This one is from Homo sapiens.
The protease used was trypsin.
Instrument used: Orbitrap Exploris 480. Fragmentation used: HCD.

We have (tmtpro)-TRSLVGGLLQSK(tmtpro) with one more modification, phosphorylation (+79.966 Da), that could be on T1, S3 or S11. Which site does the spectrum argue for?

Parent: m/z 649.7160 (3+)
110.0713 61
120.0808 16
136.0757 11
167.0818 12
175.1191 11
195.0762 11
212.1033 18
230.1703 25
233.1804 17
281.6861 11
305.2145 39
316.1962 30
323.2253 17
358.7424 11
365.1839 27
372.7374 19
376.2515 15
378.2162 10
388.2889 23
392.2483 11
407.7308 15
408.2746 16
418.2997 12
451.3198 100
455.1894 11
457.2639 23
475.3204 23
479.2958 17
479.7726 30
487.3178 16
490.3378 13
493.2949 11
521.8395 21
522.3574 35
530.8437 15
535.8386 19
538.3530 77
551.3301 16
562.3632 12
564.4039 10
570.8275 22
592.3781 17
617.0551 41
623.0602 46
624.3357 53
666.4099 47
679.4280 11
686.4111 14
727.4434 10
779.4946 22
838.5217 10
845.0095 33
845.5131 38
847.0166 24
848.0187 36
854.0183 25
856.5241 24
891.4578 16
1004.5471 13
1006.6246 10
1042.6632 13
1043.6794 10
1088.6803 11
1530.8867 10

S3, not T1, is consistent with b2^2 at 281.6861 and b2 at 562.3632. What is seen for y2 at 538.3530, y3 at 666.4099 and y4 at 779.4946 fits S3 and does not fit S11. The site is S3, and the peptide is written (tmtpro)-TRS(ph)LVGGLLQSK(tmtpro).

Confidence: near certain
Explained peaks: 281.6861 (b2^2) | 305.2145 (tag ion) | 316.1962 (b3-98^2) | 365.1839 (b3^2) | 372.7374 (b4-98^2) | 451.3198 (y1) | 479.2958 (b7-98^2) | 535.8386 (b8-98^2) | 538.3530 (y2) | 562.3632 (b2) | 592.3781 (b9-98^2) | 617.0551 (precursor-98^3) | 666.4099 (y3) | 779.4946 (y4) | 1006.6246 (y7)